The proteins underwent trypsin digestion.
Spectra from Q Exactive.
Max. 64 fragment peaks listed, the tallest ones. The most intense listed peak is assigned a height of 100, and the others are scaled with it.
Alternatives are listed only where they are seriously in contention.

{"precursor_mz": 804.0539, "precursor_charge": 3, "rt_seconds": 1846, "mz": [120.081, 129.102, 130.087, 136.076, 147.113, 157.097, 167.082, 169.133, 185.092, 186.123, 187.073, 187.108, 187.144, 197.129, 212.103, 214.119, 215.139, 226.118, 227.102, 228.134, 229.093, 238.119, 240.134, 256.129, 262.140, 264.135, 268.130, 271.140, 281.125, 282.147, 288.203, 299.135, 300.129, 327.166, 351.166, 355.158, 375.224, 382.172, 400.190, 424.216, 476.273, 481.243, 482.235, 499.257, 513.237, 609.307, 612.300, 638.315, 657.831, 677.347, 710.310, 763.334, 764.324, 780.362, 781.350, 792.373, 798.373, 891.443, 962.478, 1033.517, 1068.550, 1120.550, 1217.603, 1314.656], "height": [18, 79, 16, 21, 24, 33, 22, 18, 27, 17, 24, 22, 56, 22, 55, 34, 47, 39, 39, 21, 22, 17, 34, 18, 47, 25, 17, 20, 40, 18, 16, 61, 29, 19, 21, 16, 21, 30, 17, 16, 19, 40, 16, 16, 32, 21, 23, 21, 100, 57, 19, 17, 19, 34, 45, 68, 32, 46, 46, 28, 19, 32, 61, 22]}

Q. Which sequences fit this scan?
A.
#1 EGVNVNNAPNSPPSAAVDSNTLDK [0.99]

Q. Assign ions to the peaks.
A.
| m/z | ion |
|---|---|
| 147.113 | y1 |
| 262.140 | y2 |
| 375.224 | y3 |
| 476.273 | y4 |
| 677.347 | y6 |
| 792.373 | y7 |
| 891.443 | y8 |
| 962.478 | y9 |
| 1033.517 | y10 |
| 1120.550 | y11 |
| 1217.603 | y12 |
| 609.307 | y12^2 |
| 1314.656 | y13 |
| 657.831 | y13^2 |
| 187.073 | b2 |
| 499.257 | b5 |
| 798.373 | b8 |
| 129.102 | y1-18 |
| 130.087 | y1-17 |
| 268.130 | b3-18 |
| 382.172 | b4-18 |
| 481.243 | b5-18 |
| 710.310 | b7-17 |
| 780.362 | b8-18 |
| 781.350 | b8-17 |
| 157.097 | internal-GV |
| 167.082 | internal-SP-18 |
| 185.092 | internal-SP |
| 186.123 | internal-VN-28 |
| 187.144 | internal-TL-28 |
| 197.129 | internal-TL-18 |
| 212.103 | internal-PN |
| 214.119 | internal-VN |
| 215.139 | internal-TL |
| 229.093 | internal-NN |
| 238.119 | internal-PSA-18 |
| 256.129 | internal-PSA |
| 264.135 | internal-SPP-18 |
| 271.140 | internal-GVN |
| 281.125 | internal-PNS-18 |
| 282.147 | internal-SPP |
| 299.135 | internal-PNS |
| 300.129 | internal-NNA |
| 327.166 | internal-PSAA |

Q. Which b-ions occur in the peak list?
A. b2, b5 and b8.

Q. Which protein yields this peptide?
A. Nephrocystin 3-like N-terminal domain-containing protein (CC77DRAFT_972484, A0A177D8A3, Alternaria alternata), residues 2187 to 2210; the same sequence is also encoded elsewhere (other genes: 1).

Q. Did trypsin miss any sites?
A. Count: 0.